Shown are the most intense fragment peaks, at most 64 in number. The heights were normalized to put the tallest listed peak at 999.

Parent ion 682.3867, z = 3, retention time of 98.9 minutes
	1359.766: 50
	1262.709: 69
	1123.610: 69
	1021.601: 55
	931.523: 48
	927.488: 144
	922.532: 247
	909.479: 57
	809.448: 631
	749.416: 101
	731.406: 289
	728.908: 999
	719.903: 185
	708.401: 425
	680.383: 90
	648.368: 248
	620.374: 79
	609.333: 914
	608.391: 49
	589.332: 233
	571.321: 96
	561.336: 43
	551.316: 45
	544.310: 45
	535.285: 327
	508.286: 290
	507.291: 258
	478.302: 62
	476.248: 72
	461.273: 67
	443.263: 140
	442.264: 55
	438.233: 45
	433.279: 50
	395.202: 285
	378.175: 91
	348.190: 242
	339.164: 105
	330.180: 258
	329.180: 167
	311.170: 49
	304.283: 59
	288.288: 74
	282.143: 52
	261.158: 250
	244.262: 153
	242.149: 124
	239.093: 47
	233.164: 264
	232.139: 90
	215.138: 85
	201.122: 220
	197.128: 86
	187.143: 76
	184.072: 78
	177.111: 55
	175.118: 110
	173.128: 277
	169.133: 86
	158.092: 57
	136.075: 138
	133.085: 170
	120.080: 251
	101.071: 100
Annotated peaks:
175.118 → y1
232.139 → y2
395.202 → y3
508.286 → y4
609.333 → y5
708.401 → y6
809.448 → y7
922.532 → y8
1021.601 → y9
1262.709 → y12
1359.766 → y13
680.383 → y13^2
728.908 → y14^2
261.158 → b2
348.190 → b3
461.273 → b4
589.332 → b5
927.488 → b9
1123.610 → b11
158.092 → y1-NH3
378.175 → y3-NH3
551.316 → y10-NH3^2
719.903 → y14-H2O^2
330.180 → b3-H2O
443.263 → b4-H2O
571.321 → b5-H2O
909.479 → b9-H2O
233.164 → a2
433.279 → a4
561.336 → a5
169.133 → PV-CO internal
173.128 → SL-CO internal
187.143 → LT-CO internal
197.128 → PV internal
201.122 → SL internal
215.138 → LT internal
242.149 → LQ internal
282.143 → PPS internal
311.170 → SLQ-H2O internal
329.180 → SLQ internal
339.164 → PPSG internal
438.233 → PSGPV internal
476.248 → FSLQ internal
535.285 → PPSGPV internal
101.071 → Imm-Q
120.080 → Imm-F
136.075 → Imm-Y
What it could be:
1) LFSLQPPSGPVLTVTLYGR | confident, 99%
Modifications: none; Intensity explained: 82%; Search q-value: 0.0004; From protein: Pantetheinase (VNN1, F6Z129); Protein positions: 461-479; Protein's organism: Equus caballus; Observed mass: 2044.138 Da; Residues the ladder does not order: L1-F2, S8-G9

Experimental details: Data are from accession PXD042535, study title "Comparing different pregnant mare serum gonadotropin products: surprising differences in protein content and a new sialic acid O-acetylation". The sample was prepared from Equus caballus. Sample details: material: pregnant mare serum gonadotropin product; product: company D. Enzyme used for proteolysis: trypsin. The spectra were recorded on Q Exactive.